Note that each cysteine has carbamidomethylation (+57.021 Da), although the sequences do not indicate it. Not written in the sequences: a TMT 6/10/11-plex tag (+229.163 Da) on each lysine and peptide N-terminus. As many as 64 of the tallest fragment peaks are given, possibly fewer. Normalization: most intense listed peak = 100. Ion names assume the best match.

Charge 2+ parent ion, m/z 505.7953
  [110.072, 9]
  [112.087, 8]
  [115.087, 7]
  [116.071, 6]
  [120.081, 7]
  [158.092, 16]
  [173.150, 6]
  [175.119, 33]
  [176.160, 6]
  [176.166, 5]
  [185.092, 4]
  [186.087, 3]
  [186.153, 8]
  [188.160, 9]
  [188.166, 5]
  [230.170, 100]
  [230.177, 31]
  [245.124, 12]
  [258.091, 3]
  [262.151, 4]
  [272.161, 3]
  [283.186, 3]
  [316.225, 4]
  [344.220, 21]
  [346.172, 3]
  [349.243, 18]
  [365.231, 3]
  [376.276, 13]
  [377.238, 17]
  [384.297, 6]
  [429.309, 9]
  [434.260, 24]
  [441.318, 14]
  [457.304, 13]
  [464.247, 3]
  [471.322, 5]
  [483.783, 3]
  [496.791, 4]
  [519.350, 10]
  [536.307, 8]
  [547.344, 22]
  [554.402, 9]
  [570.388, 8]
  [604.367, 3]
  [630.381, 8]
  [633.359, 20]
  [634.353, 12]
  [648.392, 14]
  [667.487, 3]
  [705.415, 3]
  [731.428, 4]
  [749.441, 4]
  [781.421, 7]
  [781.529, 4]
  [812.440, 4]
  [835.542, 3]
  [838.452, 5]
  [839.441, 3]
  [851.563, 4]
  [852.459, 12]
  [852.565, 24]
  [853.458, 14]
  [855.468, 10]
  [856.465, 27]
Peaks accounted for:
y1 175.12
y2 262.15
y4 464.25
y6 634.35
b1 377.24
b2 434.26
b3 547.34
b4 648.39
b5 749.44
y1-NH3 158.09
y2-NH3 245.12
y3-NH3 346.17
b4-H2O 630.38
b5-H2O 731.43
a1 349.24
a3 519.35
parent-H2O++ 496.79
int(GLT) 272.16
Imm-R-NH3 112.09
Imm-F 120.08
whole tag 230.17
Assignment: FGLTTSR, very strong
Modified residues: only the fixed ones | Formula: C42[13C]4H76N11[15N]O13 | Precursor mass error: +0.1 ppm | Explained intensity: 47% | Backbone bonds with an ion: 6 of 6 | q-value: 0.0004 | Measured neutral mass: 1009.576 Da

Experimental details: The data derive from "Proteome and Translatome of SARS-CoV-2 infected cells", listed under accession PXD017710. The material is from Homo sapiens. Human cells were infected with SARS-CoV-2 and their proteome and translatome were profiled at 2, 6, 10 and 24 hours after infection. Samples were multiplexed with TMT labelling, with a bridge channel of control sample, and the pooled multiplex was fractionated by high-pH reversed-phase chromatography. Sample conditions: run type: fraction series; material: cells; fraction: 7. Proteolysis: trypsin. For these measurements the instrument was Q Exactive HF and fragmentation was done by HCD.